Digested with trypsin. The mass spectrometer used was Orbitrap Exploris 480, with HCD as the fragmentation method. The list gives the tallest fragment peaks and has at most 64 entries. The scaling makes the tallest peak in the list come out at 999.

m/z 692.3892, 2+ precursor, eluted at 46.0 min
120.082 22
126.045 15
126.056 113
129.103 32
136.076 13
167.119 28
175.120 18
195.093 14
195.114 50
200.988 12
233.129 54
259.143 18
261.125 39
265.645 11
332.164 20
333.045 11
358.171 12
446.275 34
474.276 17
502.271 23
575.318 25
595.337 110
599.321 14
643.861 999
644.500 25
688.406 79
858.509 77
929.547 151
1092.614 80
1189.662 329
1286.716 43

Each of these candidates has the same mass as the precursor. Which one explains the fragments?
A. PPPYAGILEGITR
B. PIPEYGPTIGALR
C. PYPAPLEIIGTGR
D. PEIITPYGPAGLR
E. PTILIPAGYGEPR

Candidate A, PPPYAGILEGITR. Looking at matched b and y ions, we get 12 for A, 4 for B, 6 for C, 3 for D and 3 for E.

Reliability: 0.99
Peak identities:
175.120 → y1
446.275 → y4
575.318 → y5
688.406 → y6
858.509 → y8
929.547 → y9
1092.614 → y10
1189.662 → y11
595.337 → y11++
1286.716 → y12
643.861 → y12++
195.114 → b2
259.143 → y2-NH3
167.119 → a2
233.129 → int(PY-CO)
261.125 → int(PY)
332.164 → int(PYA)
502.271 → int(PYAGI)
599.321 → int(PPYAGI)
136.076 → Imm-Y